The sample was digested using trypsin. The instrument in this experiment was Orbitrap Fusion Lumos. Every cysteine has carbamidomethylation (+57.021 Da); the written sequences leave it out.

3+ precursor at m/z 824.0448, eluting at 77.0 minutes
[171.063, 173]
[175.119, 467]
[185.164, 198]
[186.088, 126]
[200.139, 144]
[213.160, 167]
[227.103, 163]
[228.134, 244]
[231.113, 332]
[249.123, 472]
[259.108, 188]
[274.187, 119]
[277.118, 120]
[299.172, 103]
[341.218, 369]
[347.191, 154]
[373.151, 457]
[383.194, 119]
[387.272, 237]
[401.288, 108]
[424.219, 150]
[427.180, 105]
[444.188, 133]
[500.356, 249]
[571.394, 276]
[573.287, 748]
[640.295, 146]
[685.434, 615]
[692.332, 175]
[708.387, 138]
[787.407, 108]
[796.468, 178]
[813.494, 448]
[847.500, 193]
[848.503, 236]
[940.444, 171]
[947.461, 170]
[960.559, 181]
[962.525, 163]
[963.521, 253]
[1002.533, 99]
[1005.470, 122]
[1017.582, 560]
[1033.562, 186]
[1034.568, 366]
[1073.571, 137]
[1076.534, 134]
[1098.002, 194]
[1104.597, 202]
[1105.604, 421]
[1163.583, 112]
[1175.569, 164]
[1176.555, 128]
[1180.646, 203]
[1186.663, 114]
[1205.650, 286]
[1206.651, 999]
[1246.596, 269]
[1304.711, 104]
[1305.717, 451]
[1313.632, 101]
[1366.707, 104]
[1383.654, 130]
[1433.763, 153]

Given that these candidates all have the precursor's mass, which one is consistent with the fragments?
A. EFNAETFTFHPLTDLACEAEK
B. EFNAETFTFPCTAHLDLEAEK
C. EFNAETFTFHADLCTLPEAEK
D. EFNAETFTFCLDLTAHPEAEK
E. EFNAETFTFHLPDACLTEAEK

C, which is EFNAETFTFHADLCTLPEAEK.

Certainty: 0.99
Peak annotations:
347.191  y3
573.287  y5
1175.569  y10
1246.596  y11
1383.654  y12
692.332  y12^2
940.444  y16^2
277.118  b2
1098.002  b19^2
259.108  b2-18
373.151  b3-18
444.188  b4-18
249.123  a2
427.180  internal-PEAE